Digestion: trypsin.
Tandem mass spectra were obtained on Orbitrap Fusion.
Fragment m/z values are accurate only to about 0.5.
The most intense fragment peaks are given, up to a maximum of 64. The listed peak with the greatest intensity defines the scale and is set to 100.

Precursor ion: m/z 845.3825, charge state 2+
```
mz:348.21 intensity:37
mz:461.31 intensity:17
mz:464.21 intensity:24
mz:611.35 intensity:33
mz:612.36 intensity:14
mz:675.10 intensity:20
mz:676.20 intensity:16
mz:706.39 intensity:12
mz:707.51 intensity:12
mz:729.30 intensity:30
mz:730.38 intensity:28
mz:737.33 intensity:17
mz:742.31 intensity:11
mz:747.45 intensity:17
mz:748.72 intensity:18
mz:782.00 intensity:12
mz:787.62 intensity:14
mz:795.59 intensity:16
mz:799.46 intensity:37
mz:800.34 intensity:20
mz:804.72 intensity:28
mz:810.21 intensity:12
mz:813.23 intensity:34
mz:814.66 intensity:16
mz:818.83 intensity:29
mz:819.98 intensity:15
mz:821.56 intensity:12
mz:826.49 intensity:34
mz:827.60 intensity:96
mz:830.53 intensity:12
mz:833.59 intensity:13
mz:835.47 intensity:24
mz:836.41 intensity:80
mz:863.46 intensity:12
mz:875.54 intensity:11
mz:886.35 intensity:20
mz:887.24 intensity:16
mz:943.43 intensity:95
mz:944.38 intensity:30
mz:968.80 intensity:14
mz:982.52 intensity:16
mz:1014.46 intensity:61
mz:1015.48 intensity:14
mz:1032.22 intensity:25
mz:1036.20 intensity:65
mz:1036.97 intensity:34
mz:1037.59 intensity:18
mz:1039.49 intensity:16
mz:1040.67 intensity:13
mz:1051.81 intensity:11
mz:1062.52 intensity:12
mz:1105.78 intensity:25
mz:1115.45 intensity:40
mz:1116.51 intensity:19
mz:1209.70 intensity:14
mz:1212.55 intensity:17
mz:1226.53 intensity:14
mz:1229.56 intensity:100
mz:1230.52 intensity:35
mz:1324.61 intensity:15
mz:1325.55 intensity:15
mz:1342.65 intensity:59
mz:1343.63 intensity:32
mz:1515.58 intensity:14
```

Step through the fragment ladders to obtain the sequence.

From precursor m/z 845.3825 and charge 2+, the neutral mass comes to 1688.750 Da.

y series read C-terminus first; origin at water plus a proton (19.018):
y? 464.21: +445.19 = a gap (residues unknown)
y? 611.35: +147.14 = F
y? 742.31: +130.96 = M
y? 799.46: +57.15 = G
y? 886.35: +86.89 = S
y? 943.43: +57.08 = G
y? 1014.46: +71.03 = A
y? 1115.45: +100.99 = T
y? 1229.56: +114.11 = N
y? 1342.65: +113.09 = L/I
From the final y ion to the full peptide (MH+): 347.11 = a gap (residues unknown)

We read the b series from the N-terminus, starting from a proton (1.007):
b? 348.21: +347.20 = a gap (residues unknown)
b? 461.31: +113.10 = L/I
b? 747.45: +286.14 = a gap (residues unknown)
b? 1226.53: +479.08 = a gap (residues unknown)
b? 1515.58: +289.05 = maybe C(+57.02) + E; order not shown
What is left from the last b ion to MH+ less water: 156.17 = R

Putting the steps together: [347.20]LNTAGSGMF[289.05]R. This is not a full sequence. Any L could be I.

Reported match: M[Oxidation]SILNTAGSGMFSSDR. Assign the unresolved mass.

M[Oxidation]SI weighs 347.151, for the gap of 347.20.
SSD weighs 289.091, for the gap of 289.05.
The whole peptide comes to 1688.750 Da, against 1688.750 measured.

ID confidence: almost certain, 99%
Assignments: 348.21 b(3), 461.31 b(4), 464.21 y(4), 611.35 y(5), 612.36 y(5) iso1, 729.30 b(7)-H2O, 742.31 y(6), 747.45 b(7), 799.46 y(7), 800.34 y(7) iso1, 836.41 p-H2O(2+), 863.46 a(9), 886.35 y(8), 943.43 y(9), 944.38 y(9) iso1, 1014.46 y(10), 1015.48 y(10) iso1, 1062.52 b(11)-NH3, 1115.45 y(11), 1116.51 y(11) iso1, 1212.55 y(12)-NH3, 1226.53 b(12), 1229.56 y(12), 1230.52 y(12) iso1, 1324.61 y(13)-H2O, 1325.55 y(13)-H2O iso1, 1342.65 y(13), 1343.63 y(13) iso1, 1515.58 b(15)